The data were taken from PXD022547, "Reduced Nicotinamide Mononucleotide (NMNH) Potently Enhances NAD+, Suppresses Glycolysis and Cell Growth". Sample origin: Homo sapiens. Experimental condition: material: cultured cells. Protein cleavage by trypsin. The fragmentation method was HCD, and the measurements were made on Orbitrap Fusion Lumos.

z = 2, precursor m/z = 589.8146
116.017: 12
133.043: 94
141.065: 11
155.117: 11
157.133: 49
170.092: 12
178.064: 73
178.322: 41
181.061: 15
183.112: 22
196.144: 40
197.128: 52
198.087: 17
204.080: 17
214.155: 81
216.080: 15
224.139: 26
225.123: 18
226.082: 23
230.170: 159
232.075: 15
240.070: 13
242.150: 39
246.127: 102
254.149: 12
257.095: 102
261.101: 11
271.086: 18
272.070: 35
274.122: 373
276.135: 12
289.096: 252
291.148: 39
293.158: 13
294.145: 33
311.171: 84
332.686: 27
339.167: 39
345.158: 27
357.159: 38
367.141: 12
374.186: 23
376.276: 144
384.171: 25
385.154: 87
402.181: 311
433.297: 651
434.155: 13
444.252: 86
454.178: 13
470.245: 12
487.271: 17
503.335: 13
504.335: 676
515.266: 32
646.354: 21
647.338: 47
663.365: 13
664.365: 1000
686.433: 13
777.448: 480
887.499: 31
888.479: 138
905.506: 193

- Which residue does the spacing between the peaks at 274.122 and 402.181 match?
  For a gap of 128.059, the match is glutamine (Q), with residue mass 128.059.

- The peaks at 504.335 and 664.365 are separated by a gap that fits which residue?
  The step is 160.030; cysteine (C) with carbamidomethylation has residue mass 160.031 and matches it.

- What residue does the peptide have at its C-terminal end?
  It is lysine (K).

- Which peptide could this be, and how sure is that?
  LC(+57.02)QLC(+57.02)AGK(+229.16)
Estimated confidence: secure, 99%

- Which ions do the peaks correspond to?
  y1 376.276, y2 433.297, y3 504.335, y4 664.365, y4++ 332.686, y5 777.448, y6 905.506, b2 274.122, b3 402.181, b4 515.266, y4-H2O 646.354, y4-NH3 647.338, y6-NH3 888.479, b3-H2O 384.171, b3-NH3 385.154, a2 246.127, a3 374.186, a4 487.271, internal C(+57.02)A-CO 204.080, internal QL-CO 214.155, internal C(+57.02)A 232.075, internal QL 242.150, internal C(+57.02)Q-CO 261.101, internal C(+57.02)Q 289.096, internal LC(+57.02)A 345.158, imm(C(cam)) 133.043, tag ion 230.170